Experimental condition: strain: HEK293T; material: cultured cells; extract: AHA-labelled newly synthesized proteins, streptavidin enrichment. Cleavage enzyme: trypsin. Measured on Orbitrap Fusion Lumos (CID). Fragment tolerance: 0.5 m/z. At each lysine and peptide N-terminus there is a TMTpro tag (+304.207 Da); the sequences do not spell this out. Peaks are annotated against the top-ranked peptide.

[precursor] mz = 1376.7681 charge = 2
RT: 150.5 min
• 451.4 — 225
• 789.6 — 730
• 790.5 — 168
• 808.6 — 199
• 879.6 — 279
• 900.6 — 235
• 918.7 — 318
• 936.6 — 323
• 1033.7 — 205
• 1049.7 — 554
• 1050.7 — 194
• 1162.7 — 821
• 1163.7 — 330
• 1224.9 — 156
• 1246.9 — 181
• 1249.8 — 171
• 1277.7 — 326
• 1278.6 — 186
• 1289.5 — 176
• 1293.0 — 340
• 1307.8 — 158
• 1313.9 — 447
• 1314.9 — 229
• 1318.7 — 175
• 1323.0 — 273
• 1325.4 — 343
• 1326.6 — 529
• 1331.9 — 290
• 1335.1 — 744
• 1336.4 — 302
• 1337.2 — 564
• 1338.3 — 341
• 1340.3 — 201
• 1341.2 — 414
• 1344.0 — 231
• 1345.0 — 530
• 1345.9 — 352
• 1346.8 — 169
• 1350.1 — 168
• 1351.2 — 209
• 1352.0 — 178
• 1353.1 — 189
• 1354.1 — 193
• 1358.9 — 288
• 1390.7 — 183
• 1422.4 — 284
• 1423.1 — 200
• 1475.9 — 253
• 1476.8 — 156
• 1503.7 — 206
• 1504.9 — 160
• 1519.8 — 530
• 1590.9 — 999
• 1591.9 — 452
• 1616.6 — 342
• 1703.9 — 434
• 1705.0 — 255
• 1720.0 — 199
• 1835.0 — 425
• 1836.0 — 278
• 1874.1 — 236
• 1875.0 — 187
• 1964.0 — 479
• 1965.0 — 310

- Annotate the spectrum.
  451.4	y1 +K
789.6	y4 +PQL
918.7	y5 +E
1033.7	y6 +D
1277.7	y8 +DE
1390.7	y9 +L
1503.7	y10 +L
1590.9	y11 +S
1703.9	y12 +I
1874.1	y14 +GI
808.6	b5
879.6	b6 +A
936.6	b7 +G
1049.7	b8 +I
1249.8	b10 +IS
1475.9	b12 +LL
1720.0	b14 +DE
1835.0	b15 +D
1964.0	b16 +E
900.6	y5-H2O
1162.7	b9 or y7
1050.7	b8 13C
1278.6	y8 13C
1476.8	b12 13C
1504.9	y10 13C
1591.9	y11 13C
1705.0	y12 13C
1836.0	b15 13C
1875.0	y14 13C
1965.0	b16 13C

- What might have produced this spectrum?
  MITSAAGIISLLDEDEPQLK
Reliability: 99%
Lower-ranked matches: none

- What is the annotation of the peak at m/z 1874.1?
  The ion y14 gives the peak at m/z 1874.1; it corresponds to the last 14 residues (GIISLLDEDEPQLK), charge 1+.